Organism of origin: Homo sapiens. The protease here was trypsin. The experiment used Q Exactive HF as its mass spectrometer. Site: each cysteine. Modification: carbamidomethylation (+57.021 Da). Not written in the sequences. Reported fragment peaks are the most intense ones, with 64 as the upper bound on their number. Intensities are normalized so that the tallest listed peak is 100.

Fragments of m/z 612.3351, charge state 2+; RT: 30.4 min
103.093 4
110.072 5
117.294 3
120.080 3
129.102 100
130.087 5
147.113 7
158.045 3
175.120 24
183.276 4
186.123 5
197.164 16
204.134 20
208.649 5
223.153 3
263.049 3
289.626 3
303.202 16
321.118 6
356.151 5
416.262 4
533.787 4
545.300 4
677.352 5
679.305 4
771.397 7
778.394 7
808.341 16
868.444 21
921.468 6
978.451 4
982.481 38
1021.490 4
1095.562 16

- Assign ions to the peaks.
  120.080 imm F | 129.102 y1-H2O | 130.087 y1-NH3 | 147.113 y1 | 186.123 y2-H2O | 204.134 y2 | 303.202 y3 | 677.352 y7 | 778.394 y8 | 921.468 b9 | 982.481 y10 | 1095.562 y11

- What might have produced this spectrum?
  KIGFTGSTEVGK
Confidence: confident
Runners-up: none